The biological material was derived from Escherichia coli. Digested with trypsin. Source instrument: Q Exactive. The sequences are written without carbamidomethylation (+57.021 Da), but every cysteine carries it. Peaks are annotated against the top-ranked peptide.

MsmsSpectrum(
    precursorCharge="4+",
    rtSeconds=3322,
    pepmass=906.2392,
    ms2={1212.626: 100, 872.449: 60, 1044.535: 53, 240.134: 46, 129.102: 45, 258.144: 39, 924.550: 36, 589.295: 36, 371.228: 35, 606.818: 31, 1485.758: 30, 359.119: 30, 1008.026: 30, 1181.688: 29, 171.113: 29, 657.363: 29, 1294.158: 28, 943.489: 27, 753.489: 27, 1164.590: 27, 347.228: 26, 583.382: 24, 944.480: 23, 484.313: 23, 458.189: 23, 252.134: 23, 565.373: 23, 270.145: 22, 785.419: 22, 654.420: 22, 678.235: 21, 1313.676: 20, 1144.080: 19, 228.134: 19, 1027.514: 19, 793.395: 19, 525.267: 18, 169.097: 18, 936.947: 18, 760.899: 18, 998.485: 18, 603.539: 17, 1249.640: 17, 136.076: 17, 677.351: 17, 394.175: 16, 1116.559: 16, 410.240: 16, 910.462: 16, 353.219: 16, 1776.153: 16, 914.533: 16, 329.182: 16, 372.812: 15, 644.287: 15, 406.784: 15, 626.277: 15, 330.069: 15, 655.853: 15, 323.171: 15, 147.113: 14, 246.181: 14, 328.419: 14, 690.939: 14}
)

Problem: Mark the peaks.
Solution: 147.113 y1+ +K; 246.181 y2+ +V; 347.228 y3+ +T; 657.363 y5+ +FY; 329.182 y5++; 785.419 y6+ +Q; 872.449 y7+ +S; 943.489 y8+ +A; 1044.535 y9+ +T; 1212.626 y11+ +PA; 606.818 y11++; 1313.676 y12+ +T; 1485.758 y14+ +TA; 1164.590 y22++; 1249.640 y24++ +GI; 258.144 b2+ +EK; 371.228 b3+ +I; 484.313 b4+ +L; 583.382 b5+ +V; 654.420 b6+ +A; 753.489 b7+ +V; 924.550 b9+ +GN; 1181.688 b12+ +ISG; 129.102 y1-H2O+; 1027.514 y9-NH3+; 240.134 b2-H2O+; 353.219 b3-H2O+; 565.373 b5-H2O+; 169.097 internal PA; 171.113 internal VA; 228.134 internal NI; 252.134 internal ATP-H2O; 270.145 internal ATP; 359.119 internal DDQ; 458.189 internal VDDQ; 136.076 imm Y

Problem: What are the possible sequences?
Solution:
1. EKILVAVGNISGIASVDDQVKTATPATASQFYTVK	0.99

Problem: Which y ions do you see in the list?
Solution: y1, y2, y3, y5, y6, y7, y8, y9, y11, y12, y14, y22 and y24.

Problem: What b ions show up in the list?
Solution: b2, b3, b4, b5, b6, b7, b9 and b12.

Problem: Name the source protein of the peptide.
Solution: Potassium binding protein Kbp (kbp, P0ADE6), residues 68 to 102.

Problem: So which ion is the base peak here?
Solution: The peak at m/z 1212.626 comes from y11+, that is, the last 11 residues (PATASQFYTVK), charge 1+.